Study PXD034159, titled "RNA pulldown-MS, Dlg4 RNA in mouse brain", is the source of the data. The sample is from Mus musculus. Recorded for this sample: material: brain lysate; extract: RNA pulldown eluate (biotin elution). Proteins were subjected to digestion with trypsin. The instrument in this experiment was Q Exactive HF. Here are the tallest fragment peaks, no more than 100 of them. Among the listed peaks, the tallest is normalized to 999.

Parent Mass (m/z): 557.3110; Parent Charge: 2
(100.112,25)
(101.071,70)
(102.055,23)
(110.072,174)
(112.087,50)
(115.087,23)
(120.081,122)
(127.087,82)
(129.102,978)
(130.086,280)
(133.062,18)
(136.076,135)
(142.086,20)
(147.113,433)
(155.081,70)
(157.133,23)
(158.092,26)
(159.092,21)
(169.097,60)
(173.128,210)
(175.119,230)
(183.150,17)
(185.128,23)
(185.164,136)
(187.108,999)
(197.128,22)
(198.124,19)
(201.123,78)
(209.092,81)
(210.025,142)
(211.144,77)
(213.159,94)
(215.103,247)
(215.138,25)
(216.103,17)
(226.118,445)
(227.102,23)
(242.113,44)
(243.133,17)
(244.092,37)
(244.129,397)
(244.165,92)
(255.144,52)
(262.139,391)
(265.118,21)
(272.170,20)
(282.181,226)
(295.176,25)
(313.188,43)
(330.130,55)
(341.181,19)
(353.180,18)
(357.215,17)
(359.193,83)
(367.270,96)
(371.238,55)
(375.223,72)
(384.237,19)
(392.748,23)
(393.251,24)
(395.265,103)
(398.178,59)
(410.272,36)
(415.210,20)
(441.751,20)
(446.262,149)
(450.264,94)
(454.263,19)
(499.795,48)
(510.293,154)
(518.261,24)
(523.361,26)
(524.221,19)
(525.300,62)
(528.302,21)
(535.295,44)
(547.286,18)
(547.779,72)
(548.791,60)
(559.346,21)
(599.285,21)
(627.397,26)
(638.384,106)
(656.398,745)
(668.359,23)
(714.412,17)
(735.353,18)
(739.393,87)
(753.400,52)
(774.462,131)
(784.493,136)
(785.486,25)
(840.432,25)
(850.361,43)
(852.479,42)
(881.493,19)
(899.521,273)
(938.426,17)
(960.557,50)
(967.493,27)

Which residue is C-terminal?
That is lysine (K).

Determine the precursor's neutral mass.
The value is 1112.607 Da, the product of (m/z − 1.00728) and 2.

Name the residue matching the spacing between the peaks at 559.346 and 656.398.
Gap 97.052: proline (P), residue mass 97.053.

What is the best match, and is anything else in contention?
DVDKPLAIDK 0.99

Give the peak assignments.
187.108 (a(2)), 129.102 (y(1)-H2O), 656.398 (y(6)), 147.113 (y(1)), 244.129 (y(2)-H2O), 262.139 (y(2)), 130.086 (y(1)-NH3), 899.521 (y(8)), 215.103 (b(2)), 282.181 (int. PLA), 510.293 (int. PLAID), 446.262 (y(4)), 784.493 (y(7)), 638.384 (y(6)-H2O), 395.265 (int. PLAI), 450.264 (y(8)^2), 739.393 (b(7)), 211.144 (int. PL), 375.223 (y(3)), 548.791 (precursor-NH3^2), 330.130 (b(3)), 499.795 (y(9)^2), 852.479 (b(8)), 410.272 (int. KPLA), 668.359 (b(6)), 392.748 (y(7)^2), 185.128 (int. LA), 157.133 (int. LA-CO), 559.346 (y(5)), 441.751 (y(8)-NH3^2), 454.263 (int. DKPL), 384.237 (y(7)-NH3^2), 341.181 (int. DKP), 357.215 (y(3)-H2O), 183.150 (int. PL-CO)

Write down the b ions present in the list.
b2, b3, b6, b7 and b8.

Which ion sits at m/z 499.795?
m/z 499.795 = y(9)^2; the last 9 residues (VDKPLAIDK), charge 2+.

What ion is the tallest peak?
The peak at m/z 187.108 is the ion a(2), which here means the first 2 residues (DV), charge 1+, minus CO.